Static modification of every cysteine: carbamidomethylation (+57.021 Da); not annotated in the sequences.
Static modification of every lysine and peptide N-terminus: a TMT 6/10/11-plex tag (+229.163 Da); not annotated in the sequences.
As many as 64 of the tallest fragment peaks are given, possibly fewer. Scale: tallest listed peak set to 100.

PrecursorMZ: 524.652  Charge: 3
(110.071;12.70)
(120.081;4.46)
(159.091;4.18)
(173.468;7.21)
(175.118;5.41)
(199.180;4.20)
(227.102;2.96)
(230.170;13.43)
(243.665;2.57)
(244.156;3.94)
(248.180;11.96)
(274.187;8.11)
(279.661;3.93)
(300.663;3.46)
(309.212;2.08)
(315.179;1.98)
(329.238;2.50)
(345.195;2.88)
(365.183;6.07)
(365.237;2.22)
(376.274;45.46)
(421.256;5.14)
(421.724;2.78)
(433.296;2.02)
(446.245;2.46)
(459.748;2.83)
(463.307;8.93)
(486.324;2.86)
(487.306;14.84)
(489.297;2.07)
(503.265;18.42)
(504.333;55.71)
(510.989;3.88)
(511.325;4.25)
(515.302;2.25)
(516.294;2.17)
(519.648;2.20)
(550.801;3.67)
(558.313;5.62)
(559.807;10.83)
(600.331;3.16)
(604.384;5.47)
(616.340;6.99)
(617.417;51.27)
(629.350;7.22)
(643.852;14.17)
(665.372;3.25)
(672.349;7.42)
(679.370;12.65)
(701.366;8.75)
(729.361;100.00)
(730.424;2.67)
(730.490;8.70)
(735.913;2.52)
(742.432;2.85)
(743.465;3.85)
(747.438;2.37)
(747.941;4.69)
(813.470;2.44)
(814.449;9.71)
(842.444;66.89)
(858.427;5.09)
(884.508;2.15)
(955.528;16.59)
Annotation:
227.102	internal PE
230.170	tag ion
244.156	y2-NH3(2+)
309.212	y3(2+)
345.195	b1
376.274	y1
446.245	b2
486.324	y2-H2O
487.306	y2-NH3
503.265	b3
504.333	y2
617.417	y3
701.366	a5
729.361	b5
814.449	a6
842.444	b6
955.528	b7
Leading candidate: DTGPEIILQK
ID confidence: 0.99
Could also be: none found
Mods: only the fixed ones
Molecular formula: C65[13C]8H124N14[15N]2O21
Backbone bonds with an ion: 8 of 9
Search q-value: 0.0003
Species: Chaetomium thermophilum
Observed mass: 1570.934 Da

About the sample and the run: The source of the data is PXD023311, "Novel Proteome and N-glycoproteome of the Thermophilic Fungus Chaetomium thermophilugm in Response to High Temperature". Organism(s): Thermochaetoides thermophila. Conditions of this sample: strain: CGMCC 3.17990; material: mycelium; medium: CCM medium; time: 3 days growth; temperature: 30, 50 and 55 °C mixed in one TMT set; fraction: 17. Cleavage enzyme: trypsin. Spectra were acquired by HCD fragmentation; the instrument was Q Exactive Plus.